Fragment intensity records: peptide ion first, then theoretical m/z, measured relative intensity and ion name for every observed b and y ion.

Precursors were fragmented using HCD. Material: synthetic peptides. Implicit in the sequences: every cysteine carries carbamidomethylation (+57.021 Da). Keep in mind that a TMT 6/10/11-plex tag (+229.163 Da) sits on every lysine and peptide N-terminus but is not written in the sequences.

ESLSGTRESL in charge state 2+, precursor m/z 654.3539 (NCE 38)
132.102 32 y(1)
219.134 46 y(2)
359.213 92 b(1)
446.245 61 b(2)
480.769 62 b(7)++
504.278 7 y(4)
545.291 32 b(8)++
559.329 74 b(3)
588.807 42 b(9)++
646.361 100 b(4)
662.347 17 y(6)
703.382 55 b(5)
749.379 42 y(7)
804.430 43 b(6)
862.463 22 y(8)
949.495 90 y(9)

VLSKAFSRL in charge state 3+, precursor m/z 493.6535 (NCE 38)
132.102 10 y(1)
288.203 5 y(2)
329.239 39 b(1)
375.235 6 y(3)
442.323 16 b(2)
443.810 65 b(4)++
475.803 3 y(6)++
479.328 100 b(5)++
519.319 45 y(7)++
522.303 6 y(4)
529.355 8 b(3)
552.863 66 b(6)++
575.861 58 y(8)++
593.341 9 y(5)
596.379 56 b(7)++
1037.630 5 y(7)
1150.715 3 y(8)

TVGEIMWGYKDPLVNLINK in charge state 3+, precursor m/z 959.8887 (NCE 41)
331.218 53 b(1)
376.276 58 y(1)
430.286 28 b(2)
487.308 21 b(3)
490.319 55 y(2)
603.403 34 y(3)
616.350 100 b(4)
716.487 16 y(4)
729.434 55 b(5)
806.514 3 y(10)++
812.452 11 b(10)++
830.530 29 y(5)
860.475 46 b(6)
869.966 69 b(11)++
916.556 5 y(12)++
918.492 5 b(12)++
929.598 12 y(6)
975.034 13 b(13)++
1009.596 3 y(13)++
1024.568 5 b(14)++
1042.682 4 y(7)
1046.554 13 b(7)
1075.116 3 y(14)++
1081.590 11 b(15)++
1103.576 13 b(8)
1139.735 38 y(8)
1254.762 6 y(9)
1266.639 6 b(9)

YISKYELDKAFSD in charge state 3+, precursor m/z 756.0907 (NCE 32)
393.234 22 b(1)
475.807 16 b(4)++
506.318 14 b(2)
557.339 17 b(5)++
593.350 4 b(3)
621.860 42 b(6)++
678.402 14 b(7)++
735.916 100 b(8)++
796.440 47 y(5)
880.977 16 y(11)++
911.467 8 y(6)
937.519 20 y(12)++
1024.551 10 y(7)
1153.594 3 y(8)
1316.657 3 y(9)

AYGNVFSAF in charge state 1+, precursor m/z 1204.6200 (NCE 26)
464.271 24 b(2)
471.224 1 y(4)
521.292 11 b(3)
570.292 1 y(5)
635.335 49 b(4)
734.403 100 b(5)
881.472 94 b(6)
904.420 10 y(8)
968.504 84 b(7)
1039.541 88 b(8)

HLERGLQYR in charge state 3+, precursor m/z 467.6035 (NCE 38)
175.119 100 y(1)
184.118 15 b(1)++
305.182 16 b(3)++
338.182 16 y(2)
367.229 98 b(1)
383.232 19 b(4)++
396.727 50 y(6)++
411.743 16 b(5)++
461.249 11 y(7)++
466.241 35 y(3)
480.313 33 b(2)
517.791 30 y(8)++
532.314 62 b(7)++
579.325 19 y(4)
609.356 22 b(3)
613.846 20 b(8)++
636.346 64 y(5)

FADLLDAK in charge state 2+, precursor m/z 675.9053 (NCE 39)
376.276 21 y(1)
377.239 29 b(1)
447.313 100 y(2)
448.276 17 b(2)
562.340 23 y(3)
563.303 87 b(3)
675.424 48 y(4)
676.387 30 b(4)
788.508 33 y(5)
789.471 16 b(5)
903.535 13 y(6)
904.498 55 b(6)
974.572 16 y(7)
975.535 8 b(7)

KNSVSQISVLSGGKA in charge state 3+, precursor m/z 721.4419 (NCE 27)
324.698 2 y(5)++
381.240 5 y(6)++
394.755 4 b(3)++
444.289 11 b(4)++
447.313 4 y(2)
487.805 12 b(5)++
504.334 12 y(3)
551.835 69 b(6)++
561.356 45 y(4)
587.428 3 b(1)
608.377 73 b(7)++
648.388 100 y(5)
651.893 90 b(8)++
701.427 81 b(9)++
757.969 87 b(10)++
761.472 68 y(6)
801.485 40 b(11)++
829.996 4 b(12)++
858.506 4 b(13)++
860.540 20 y(7)
887.571 3 b(4)
947.572 40 y(8)
1060.656 8 y(9)
1102.662 5 b(6)
1215.746 4 b(7)
1275.747 5 y(11)

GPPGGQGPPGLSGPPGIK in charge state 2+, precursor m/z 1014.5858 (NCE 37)
287.192 64 b(1)
376.276 100 y(1)
384.244 29 b(2)
489.360 16 y(2)
538.319 17 b(4)
546.381 11 y(3)
576.353 5 y(10)++
595.340 25 b(5)
624.879 28 y(11)++
643.434 41 y(4)
653.390 4 y(12)++
723.399 62 b(6)
740.487 87 y(5)
780.420 74 b(7)
797.508 56 y(6)
822.967 9 y(16)++
871.494 63 y(17)++
877.473 13 b(8)
884.540 42 y(7)
997.624 8 y(8)
1031.547 13 b(10)
1054.646 9 y(9)
1144.631 18 b(11)
1151.699 21 y(10)
1231.663 15 b(12)
1248.751 28 y(11)
1288.685 19 b(13)
1305.773 19 y(12)
1385.737 2 b(14)
1490.853 2 y(14)
1539.812 2 b(16)
1547.874 2 y(15)
1644.927 3 y(16)
1741.980 3 y(17)

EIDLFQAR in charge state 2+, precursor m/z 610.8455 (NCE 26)
175.119 22 y(1)
246.156 1 y(2)
359.213 15 b(1)
374.215 1 y(3)
521.283 3 y(4)
587.324 95 b(3)
634.367 100 y(5)
700.408 17 b(4)
847.476 15 b(5)
862.478 10 y(7)
975.535 11 b(6)
1046.572 14 b(7)

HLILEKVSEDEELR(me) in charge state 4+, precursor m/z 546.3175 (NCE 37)
184.118 4 b(1)++
189.135 34 y(1)
240.660 16 b(2)++
297.202 20 b(3)++
302.219 24 y(2)
353.744 8 b(4)++
367.229 76 b(1)
398.265 28 b(6)+++
418.266 5 b(5)++
431.261 10 y(3)
480.313 100 b(2)
560.304 19 y(4)
593.397 35 b(3)
596.895 24 b(6)++
646.429 7 b(7)++
674.370 25 y(9)++
675.331 19 y(5)
738.891 30 y(10)++
795.433 54 y(11)++
804.373 12 y(6)
891.405 27 y(7)
990.474 7 y(8)

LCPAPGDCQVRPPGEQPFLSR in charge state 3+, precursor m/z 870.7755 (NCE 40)
175.119 48 y(1)
262.151 11 y(2)
343.254 71 b(1)
375.235 6 y(3)
503.285 77 b(2)
515.769 5 y(9)++
522.303 2 y(4)
564.296 11 y(10)++
600.338 20 b(3)
619.356 27 y(5)
642.346 3 y(11)++
671.375 69 b(4)
691.881 2 y(12)++
742.371 7 b(11)++
747.415 25 y(6)
755.910 3 y(13)++
835.925 50 y(14)++
867.935 2 b(14)++
876.457 4 y(7)
893.439 4 y(15)++
921.949 2 y(16)++
932.456 15 b(15)++
933.479 19 y(8)
940.476 28 b(7)
970.476 18 y(17)++
996.485 11 b(16)++
1005.994 5 y(18)++
1030.532 25 y(9)
1054.521 18 y(19)++
1100.507 6 b(8)
1118.546 3 b(18)++
1127.584 100 y(10)
1134.536 9 y(20)++
1218.604 6 b(20)++
1327.634 4 b(10)

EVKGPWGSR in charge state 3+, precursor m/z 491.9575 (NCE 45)
175.119 100 y(1)
262.151 6 y(2)
301.656 2 y(5)++
319.172 13 y(3)
359.213 68 b(1)
408.273 21 b(3)++
436.784 64 b(4)++
458.281 22 b(2)
485.310 5 b(5)++
505.252 7 y(4)
508.796 5 y(7)++
558.330 8 y(8)++
578.350 4 b(6)++
602.305 14 y(5)
606.861 4 b(7)++

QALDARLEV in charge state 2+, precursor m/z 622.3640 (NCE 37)
118.086 2 y(1)
247.129 2 y(2)
358.229 25 b(1)
360.213 1 y(3)
429.266 18 b(2)
442.761 18 b(6)++
499.303 4 b(7)++
516.314 2 y(4)
542.350 15 b(3)
563.825 9 b(8)++
587.351 100 y(5)
657.377 91 b(4)
702.378 3 y(6)
728.414 6 b(5)
815.462 3 y(7)
886.499 9 y(8)